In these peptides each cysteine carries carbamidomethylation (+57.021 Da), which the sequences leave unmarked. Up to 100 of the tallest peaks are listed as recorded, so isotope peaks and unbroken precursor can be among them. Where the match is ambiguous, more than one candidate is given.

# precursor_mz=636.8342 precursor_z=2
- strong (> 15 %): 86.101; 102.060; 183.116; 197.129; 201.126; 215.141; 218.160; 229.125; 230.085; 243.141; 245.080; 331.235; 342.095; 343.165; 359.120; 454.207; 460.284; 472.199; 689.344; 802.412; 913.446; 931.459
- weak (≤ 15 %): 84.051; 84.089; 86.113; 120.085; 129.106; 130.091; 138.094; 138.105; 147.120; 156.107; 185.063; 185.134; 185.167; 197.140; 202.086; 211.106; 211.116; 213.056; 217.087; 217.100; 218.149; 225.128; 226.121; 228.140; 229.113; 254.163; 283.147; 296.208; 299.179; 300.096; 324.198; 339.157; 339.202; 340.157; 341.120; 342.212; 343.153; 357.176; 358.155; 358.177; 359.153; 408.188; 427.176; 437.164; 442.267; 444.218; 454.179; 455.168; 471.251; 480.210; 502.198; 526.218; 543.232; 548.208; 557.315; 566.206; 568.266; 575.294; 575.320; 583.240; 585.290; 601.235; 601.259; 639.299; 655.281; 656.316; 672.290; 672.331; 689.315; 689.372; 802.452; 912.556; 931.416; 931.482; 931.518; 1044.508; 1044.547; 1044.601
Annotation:
  218.149 y2
  331.235 y3
  460.284 y4
  575.294 y5
  689.344 y6
  802.412 y7
  931.482 y8
  1044.547 y9
  229.113 b2
  342.212 b3
  471.251 b4
  130.091 y1-NH3
  442.267 y4-H2O
  557.315 y5-H2O
  672.331 y6-NH3
  913.446 y8-H2O
  211.106 b2-H2O
  324.198 b3-H2O
  201.126 a2
  343.165 int(IND)
  357.176 int(EIN)
  358.155 int(DEL)
  359.120 int(NDE)
  472.199 int(EIND)
Suggested sequence: EVLEINDELAK
Confidence in the match: 99%
Also possible: -
Mods: none
Calculated monoisotopic mass: 1271.6609 Da
Bonds covered: 8 of 10
Source protein: Trigger factor (tig, A0AAE7ANJ9)
Position in protein: 248-258
Neutral mass: 1271.654 Da
Order not fixed by the main ion series: E1-V2, A10-K11

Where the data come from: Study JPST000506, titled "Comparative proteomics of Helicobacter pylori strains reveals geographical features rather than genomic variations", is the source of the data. Conditions of this sample: organism: Helicobacter pylori. Enzyme: trypsin.